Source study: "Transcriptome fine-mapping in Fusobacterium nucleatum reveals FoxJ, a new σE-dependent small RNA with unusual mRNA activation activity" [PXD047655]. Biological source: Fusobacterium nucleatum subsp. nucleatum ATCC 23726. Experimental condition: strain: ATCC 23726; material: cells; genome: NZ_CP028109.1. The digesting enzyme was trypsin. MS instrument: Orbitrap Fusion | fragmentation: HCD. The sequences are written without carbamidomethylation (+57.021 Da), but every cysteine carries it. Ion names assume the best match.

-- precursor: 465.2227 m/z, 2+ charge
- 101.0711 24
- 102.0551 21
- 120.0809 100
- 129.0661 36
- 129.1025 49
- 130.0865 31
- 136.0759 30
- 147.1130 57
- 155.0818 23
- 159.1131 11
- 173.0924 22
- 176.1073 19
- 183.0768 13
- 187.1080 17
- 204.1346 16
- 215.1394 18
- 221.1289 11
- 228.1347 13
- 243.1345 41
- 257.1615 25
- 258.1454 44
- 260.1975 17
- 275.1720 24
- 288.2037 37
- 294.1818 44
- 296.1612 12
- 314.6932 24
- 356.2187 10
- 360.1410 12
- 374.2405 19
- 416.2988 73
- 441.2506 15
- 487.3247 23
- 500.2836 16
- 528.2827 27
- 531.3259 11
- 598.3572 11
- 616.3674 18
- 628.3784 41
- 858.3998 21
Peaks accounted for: Imm-F = 120.0809, y1 = 147.1130, y1-H2O = 129.1025, y2 = 294.1818, b2 = 129.0661, y1-NH3 = 130.0865, y4 = 528.2827, a2 = 101.0711, y8 = 858.3998, Imm-E = 102.0551, y3 = 441.2506
Peptide: AGGSESFFK
Confidence in the match: 99%
Calculated mass: 928.4290 Da | Backbone bonds with an ion: 6 of 8 | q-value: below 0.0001 | Protein match: Oligoendopeptidase, M3 family (HMPREF0397_0887, D5RCF2) | Protein positions: 519-527 | Observed mass: 928.431 Da